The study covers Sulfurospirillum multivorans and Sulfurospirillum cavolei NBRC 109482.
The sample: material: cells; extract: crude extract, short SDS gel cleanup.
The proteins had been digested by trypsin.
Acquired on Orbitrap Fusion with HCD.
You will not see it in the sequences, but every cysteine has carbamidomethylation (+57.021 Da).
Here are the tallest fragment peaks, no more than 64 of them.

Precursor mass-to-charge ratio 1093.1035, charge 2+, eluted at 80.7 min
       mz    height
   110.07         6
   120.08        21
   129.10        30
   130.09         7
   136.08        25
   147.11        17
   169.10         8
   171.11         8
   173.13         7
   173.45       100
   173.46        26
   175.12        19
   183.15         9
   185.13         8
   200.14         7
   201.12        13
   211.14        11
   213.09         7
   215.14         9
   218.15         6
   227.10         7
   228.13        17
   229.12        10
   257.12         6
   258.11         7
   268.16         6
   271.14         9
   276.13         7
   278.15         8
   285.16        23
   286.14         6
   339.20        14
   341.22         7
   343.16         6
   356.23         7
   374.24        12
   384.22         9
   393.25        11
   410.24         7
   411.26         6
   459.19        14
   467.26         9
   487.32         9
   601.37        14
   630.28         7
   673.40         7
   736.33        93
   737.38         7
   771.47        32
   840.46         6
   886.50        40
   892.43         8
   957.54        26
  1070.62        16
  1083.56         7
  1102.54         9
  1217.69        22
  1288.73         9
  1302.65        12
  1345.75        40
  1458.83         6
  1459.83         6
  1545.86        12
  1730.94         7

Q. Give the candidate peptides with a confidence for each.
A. LNGVAGQSLGAFLAN(deam)GININLK (0.99)

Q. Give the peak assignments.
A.
886.50  y8
1345.75  y13
771.47  y7
129.10  y1-H2O
957.54  y9
285.16  b3
1217.69  y11
120.08  imm F
228.13  b2
147.11  y1
1070.62  y10
601.37  y5
1545.86  y15
374.24  y3
271.14  int(NGV)
384.22  b4
1288.73  y12
487.32  y4
276.13  int(GAF)
1730.94  y17
200.14  a2
341.22  int(INI)
356.23  y3-H2O
130.09  y1-NH3
840.46  b9
1459.83  y14 iso1
257.12  int(AGQ)
286.14  int(N(deam)GI)
1458.83  y14